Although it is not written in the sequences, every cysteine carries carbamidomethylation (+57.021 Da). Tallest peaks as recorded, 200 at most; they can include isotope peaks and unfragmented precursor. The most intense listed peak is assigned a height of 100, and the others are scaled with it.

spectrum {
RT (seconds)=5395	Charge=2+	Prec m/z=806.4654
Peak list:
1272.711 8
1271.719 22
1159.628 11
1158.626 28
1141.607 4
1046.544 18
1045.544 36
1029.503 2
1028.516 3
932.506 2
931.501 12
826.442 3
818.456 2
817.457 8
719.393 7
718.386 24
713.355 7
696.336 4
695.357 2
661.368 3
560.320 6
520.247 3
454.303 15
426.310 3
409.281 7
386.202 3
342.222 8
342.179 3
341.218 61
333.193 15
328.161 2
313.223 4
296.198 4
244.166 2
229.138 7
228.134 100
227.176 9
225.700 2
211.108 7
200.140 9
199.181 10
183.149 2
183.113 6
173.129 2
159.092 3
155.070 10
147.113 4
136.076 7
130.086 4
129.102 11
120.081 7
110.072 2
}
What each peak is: 147.11 is y1+, 333.19 is y2+, 560.32 is y4+, 661.37 is y5+, 718.39 is y6+, 817.46 is y7+, 931.50 is y8+, 1045.54 is y9+, 1158.63 is y10+, 1271.72 is y11+, 228.13 is b2+, 341.22 is b3+, 454.30 is b4+, 129.10 is y1-H2O+, 130.09 is y1-NH3+, 1028.52 is y9-NH3+, 1141.61 is y10-NH3+, 211.11 is b2-NH3+, 200.14 is a2+, 313.22 is a3+, 426.31 is a4+, 199.18 is int(IL-CO), 227.18 is int(IL), 328.16 is int(NNV), 342.18 is int(INN), 386.20 is int(GTNI), 159.09 is imm(W), 229.14 is b2+ M+1, 342.22 is b3+ M+1, 719.39 is y6+ M+1, 818.46 is y7+ M+1, 932.51 is y8+ M+1, 1046.54 is y9+ M+1, 1159.63 is y10+ M+1
Assignment: LNILINNVGTNIWK (0.99)
Elemental formula: C74H122N20O20 | Residues the ladder does not order: L1-N2, N11-I12

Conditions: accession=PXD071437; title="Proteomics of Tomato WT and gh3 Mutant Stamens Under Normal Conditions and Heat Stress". Species of origin: Solanum lycopersicum. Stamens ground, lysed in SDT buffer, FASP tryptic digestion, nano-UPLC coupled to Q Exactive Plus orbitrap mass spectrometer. Experimental condition: strain: Micro-Tom; material: stamens from 10 mm floral buds. Proteins were digested with trypsin.